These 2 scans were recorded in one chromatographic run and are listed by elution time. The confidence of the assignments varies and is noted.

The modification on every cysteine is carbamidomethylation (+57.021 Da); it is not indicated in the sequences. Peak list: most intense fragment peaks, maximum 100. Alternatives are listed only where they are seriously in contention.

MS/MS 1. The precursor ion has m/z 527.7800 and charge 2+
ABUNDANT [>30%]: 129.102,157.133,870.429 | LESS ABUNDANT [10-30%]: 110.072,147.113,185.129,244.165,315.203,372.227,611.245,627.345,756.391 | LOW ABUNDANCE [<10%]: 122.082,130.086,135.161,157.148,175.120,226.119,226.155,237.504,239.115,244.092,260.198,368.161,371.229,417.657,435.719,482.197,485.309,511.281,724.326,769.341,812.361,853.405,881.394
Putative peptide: AINETHELK (90%)
Matched intensity: 68%; Residues the ladder does not order: A1-I2, T5-E7
Fragment ions: 110.072 imm. H; 129.102 y(1)-H2O; 130.086 y(1)-NH3; 147.113 y(1); 157.133 a(2); 185.129 b(2); 239.115 int(TH); 244.092 int(NE); 260.198 y(2); 371.229 y(3)-H2O; 435.719 y(7)^2; 482.197 int(NETH); 627.345 y(5); 756.391 y(6); 853.405 y(7)-NH3; 870.429 y(7)

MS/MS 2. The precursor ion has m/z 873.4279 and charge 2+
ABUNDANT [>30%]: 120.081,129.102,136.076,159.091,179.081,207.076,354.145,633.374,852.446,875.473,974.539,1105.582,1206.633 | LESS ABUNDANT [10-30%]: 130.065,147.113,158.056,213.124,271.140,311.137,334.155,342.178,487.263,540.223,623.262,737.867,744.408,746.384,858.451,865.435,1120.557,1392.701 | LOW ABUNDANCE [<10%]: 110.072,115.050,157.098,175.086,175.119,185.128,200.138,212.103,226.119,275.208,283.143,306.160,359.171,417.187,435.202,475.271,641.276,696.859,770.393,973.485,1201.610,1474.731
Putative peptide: unidentified

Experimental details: Proteins were digested with trypsin. Mass spectrometer used: Q Exactive.